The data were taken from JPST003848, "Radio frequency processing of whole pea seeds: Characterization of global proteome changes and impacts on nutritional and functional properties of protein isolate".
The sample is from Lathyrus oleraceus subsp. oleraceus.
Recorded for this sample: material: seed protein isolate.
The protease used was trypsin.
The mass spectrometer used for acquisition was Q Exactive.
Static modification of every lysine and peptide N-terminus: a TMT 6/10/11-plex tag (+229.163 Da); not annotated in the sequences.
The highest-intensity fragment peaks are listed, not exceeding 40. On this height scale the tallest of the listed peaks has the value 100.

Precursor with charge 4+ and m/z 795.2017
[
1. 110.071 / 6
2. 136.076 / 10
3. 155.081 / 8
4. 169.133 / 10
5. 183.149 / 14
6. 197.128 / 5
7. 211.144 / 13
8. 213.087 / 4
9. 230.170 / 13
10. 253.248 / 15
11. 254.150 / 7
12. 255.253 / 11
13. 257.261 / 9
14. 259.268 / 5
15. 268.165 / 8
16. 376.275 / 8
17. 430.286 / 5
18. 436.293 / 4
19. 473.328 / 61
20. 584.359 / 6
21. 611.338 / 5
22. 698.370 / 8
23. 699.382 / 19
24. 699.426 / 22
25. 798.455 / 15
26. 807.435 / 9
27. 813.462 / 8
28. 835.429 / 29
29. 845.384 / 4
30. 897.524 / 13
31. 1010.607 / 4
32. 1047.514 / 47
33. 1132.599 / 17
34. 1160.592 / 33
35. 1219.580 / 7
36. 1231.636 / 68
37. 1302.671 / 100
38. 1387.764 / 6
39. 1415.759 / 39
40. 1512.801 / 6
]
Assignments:
  1302.671 b10
  1231.636 b9
  473.328 y2
  1047.514 b7
  1415.759 b11
  1160.592 b8
  835.429 b5
  699.426 y4
  1132.599 a8
  183.149 internal LP-CO
  211.144 internal LP
  230.170 cleaved tag
  136.076 immonium Y
  169.133 internal PV-CO
  807.435 a5
  376.275 y1
  813.462 y5
  698.370 b4
  155.081 internal GP
  268.165 internal GPL
  254.150 internal PVG
  1512.801 b12
  1387.764 a11
  584.359 y3-H2O
  110.071 immonium H
  197.128 internal PV
  611.338 b3
  213.087 internal PD
Possible identities:
1. SFFSHPDLAALPIYPVGPLLNPEPK: 99%
Elemental formula: C147[13C]8H235N31[15N]2O38
Calculated mass: 3176.7680 Da
Precursor mass error: +3.1 ppm
Explained intensity: 84%
Bonds covered: 13 of 24
Residues whose order the peaks leave open: S1-F3, P6-D7, I13-L20, P22-E23